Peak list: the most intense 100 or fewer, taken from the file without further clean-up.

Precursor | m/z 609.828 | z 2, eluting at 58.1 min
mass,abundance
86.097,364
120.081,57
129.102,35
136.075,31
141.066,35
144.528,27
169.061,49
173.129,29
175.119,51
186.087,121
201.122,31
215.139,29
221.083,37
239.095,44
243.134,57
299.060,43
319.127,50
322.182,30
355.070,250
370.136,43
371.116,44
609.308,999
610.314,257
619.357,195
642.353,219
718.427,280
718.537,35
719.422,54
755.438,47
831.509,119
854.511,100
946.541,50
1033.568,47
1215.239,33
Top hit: ANSDIVSLIMR, 0.99
Modified residues: none
Elemental formula: C51H91N15O17S
Calculated monoisotopic mass: 1217.6438 Da
Intensity explained: 37%
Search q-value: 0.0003
Measured neutral mass: 1217.641 Da
Peak annotations:
m/z 86.097: imm L/I
m/z 718.427: y6
m/z 619.357: y5
m/z 186.087: b2
m/z 831.509: y7
m/z 175.119: y1
m/z 946.541: y8
m/z 169.061: b2-NH3
m/z 1033.568: y9
m/z 371.116: b4-NH3
m/z 370.136: b4-H2O
m/z 201.122: internal-SL
m/z 173.129: internal-SL-CO

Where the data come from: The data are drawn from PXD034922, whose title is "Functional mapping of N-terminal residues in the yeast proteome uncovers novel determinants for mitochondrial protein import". The origin of the sample is Saccharomyces cerevisiae. The study tests whether N-terminal acetyltransferases NatA, NatB and NatC bind translating ribosomes that make specific sets of proteins, especially mitochondrial precursors for NatC. Protein A-tagged catalytic subunits (Ard1p, Nat3p, Mak3p) were immunoprecipitated by selective translating ribosome affinity purification, with an untagged strain as control. Co-purified proteins were identified by label-free LC-MS/MS in two independent experiments. Recorded for this sample: strain: BY4741; material: cells; genotype: ARD1-protein A tagged; treatment: bait Ard1p (NatA); extract: IgG affinity purification of translating ribosomes (sel-TRAP). Enzyme: trypsin. For these measurements the instrument was Q Exactive and fragmentation was done by HCD.